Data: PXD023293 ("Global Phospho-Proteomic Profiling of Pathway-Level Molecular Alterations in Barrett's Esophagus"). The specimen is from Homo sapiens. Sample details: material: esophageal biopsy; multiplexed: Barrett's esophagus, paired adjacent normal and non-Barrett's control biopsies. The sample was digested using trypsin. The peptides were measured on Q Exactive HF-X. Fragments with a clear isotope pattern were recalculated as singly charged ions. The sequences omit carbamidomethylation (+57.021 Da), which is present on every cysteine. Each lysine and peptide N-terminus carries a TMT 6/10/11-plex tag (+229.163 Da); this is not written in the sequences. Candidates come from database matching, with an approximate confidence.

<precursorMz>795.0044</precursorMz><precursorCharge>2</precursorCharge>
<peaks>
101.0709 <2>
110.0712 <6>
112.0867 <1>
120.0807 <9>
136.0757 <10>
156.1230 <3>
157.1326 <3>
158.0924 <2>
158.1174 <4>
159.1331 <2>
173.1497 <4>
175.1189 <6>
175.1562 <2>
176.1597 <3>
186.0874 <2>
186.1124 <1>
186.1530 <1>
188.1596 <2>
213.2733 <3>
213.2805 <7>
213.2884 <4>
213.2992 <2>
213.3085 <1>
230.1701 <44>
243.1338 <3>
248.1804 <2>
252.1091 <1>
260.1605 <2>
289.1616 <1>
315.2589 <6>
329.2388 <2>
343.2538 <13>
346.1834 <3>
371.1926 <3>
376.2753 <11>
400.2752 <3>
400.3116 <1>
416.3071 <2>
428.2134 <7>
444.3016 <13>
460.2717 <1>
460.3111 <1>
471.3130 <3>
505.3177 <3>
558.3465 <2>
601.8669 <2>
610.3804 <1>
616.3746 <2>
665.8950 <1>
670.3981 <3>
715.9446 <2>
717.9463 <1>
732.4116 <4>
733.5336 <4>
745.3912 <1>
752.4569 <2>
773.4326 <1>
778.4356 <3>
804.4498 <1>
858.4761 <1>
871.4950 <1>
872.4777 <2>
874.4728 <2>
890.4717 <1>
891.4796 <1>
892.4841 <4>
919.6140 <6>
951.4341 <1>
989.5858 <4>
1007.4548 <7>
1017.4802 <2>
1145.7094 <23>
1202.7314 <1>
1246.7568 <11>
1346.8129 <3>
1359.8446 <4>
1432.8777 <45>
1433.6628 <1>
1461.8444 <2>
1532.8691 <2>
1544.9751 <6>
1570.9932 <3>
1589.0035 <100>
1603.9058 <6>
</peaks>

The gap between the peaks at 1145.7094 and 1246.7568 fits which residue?
Gap 101.0474: threonine (T), residue mass 101.0477.

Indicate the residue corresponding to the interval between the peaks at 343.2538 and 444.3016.
The difference is 101.0478, which corresponds to threonine (T), residue mass 101.0477.

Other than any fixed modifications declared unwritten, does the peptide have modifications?
No.

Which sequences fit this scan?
{"LTPEWKK": "90%"}

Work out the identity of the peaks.
376.2753 = y1, 733.5336 = y2, 919.6140 = y3, 1145.7094 = y5, 1246.7568 = y6, 343.2538 = b1, 444.3016 = b2, 670.3981 = b4, 315.2589 = a1, 416.3071 = a2, 1589.0035 = p, 230.1701 = tag ion

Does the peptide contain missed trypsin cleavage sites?
The sequence shows 1: after K6.

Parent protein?
Protein disulfide-isomerase A6 (PDIA6, Q15084), residues 61 to 67.

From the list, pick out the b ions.
b1, b2 and b4.